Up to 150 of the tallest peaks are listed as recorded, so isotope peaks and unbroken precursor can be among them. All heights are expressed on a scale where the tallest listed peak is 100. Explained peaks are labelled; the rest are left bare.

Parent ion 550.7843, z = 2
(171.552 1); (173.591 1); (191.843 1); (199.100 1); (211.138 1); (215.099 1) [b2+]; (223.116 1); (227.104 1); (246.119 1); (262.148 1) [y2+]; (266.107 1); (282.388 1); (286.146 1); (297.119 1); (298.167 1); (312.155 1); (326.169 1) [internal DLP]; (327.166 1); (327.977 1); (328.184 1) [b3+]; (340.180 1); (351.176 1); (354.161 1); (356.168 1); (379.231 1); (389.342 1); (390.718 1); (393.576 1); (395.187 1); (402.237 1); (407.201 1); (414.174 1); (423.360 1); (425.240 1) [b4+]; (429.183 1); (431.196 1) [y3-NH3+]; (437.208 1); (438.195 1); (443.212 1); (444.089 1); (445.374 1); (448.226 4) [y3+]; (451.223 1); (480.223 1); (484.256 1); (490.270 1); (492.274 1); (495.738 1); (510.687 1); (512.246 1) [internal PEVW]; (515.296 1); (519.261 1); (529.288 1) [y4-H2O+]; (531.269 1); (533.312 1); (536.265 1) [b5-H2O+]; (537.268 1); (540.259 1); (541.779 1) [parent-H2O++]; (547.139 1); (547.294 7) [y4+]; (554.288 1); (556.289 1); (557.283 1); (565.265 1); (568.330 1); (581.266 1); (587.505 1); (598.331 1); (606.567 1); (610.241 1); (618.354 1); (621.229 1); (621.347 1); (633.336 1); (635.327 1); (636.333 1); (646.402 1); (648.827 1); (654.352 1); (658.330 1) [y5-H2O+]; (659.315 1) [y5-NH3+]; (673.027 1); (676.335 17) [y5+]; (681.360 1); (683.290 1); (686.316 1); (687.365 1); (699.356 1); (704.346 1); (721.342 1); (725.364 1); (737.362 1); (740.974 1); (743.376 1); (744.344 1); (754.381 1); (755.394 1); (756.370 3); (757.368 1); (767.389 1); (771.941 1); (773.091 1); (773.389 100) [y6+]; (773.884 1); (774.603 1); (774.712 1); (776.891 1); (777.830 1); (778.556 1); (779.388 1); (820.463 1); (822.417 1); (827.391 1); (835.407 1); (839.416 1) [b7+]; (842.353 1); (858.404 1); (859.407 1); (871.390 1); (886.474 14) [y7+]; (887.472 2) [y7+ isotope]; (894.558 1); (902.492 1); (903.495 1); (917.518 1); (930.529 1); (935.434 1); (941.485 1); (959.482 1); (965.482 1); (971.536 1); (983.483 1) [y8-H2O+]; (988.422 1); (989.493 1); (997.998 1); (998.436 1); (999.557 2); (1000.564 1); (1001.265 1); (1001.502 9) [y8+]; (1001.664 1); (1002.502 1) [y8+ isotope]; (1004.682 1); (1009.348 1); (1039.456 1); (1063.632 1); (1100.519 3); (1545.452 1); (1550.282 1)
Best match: VDLPEVWSR, probability 99%
Share of listed intensity explained: 79%; Bond coverage: 7 of 8; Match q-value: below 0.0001; From protein: Clathrin heavy chain (PDIGIT_LOCUS14676, A0A9W4XRF2); Species: Periconia digitata; Neutral mass: 1099.554 Da; Stretches of unproven order: S8-R9

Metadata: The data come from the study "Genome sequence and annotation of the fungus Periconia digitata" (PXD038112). Taxon: Periconia digitata. Sample conditions: strain: Y3 (CNCM I-4278); material: mycelium. Protease used: trypsin. Data acquired on timsTOF Pro.